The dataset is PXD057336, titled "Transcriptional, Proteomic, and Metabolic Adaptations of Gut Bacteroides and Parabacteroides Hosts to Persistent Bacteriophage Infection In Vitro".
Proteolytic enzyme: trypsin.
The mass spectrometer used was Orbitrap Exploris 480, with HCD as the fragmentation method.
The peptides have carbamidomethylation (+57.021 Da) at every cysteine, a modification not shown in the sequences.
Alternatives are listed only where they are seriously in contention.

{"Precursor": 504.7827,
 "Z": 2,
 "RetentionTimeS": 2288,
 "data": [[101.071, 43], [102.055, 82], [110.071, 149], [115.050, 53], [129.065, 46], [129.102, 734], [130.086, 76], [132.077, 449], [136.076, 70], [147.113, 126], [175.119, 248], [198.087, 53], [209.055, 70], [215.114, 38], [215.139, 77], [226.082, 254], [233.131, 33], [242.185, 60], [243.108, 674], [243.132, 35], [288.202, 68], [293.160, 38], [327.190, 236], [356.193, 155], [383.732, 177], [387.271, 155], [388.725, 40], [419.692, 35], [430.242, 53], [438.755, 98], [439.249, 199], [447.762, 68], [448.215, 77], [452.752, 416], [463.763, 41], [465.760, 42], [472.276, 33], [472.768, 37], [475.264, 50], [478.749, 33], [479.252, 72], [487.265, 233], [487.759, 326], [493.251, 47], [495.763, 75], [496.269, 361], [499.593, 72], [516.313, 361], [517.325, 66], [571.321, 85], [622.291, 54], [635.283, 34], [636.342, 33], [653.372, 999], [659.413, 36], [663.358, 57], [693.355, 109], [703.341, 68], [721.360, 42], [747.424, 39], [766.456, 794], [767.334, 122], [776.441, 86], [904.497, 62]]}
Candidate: NQLHEVIR [0.99]
PTMs: none | Theoretical neutral mass: 1007.5512 Da | Precursor mass error: -0.4 ppm | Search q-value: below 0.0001 | Observed mass: 1007.551 Da | Residues whose order the peaks leave open: none
Assignments:
immonium Q	101.07
immonium E	102.06
immonium H	110.07
y1	175.12
a2	215.11
b2-NH3	226.08
b2	243.11
y2	288.20
y5^2+	327.19
b3	356.19
y6^2+	383.73
y3	387.27
y7-H2O^2+	438.76
y7-NH3^2+	439.25
y7^2+	447.76
b4	493.25
precursor-NH3^2+	496.27
y4	516.31
b5	622.29
y5-NH3	636.34
y5	653.37
b6	721.36
y6	766.46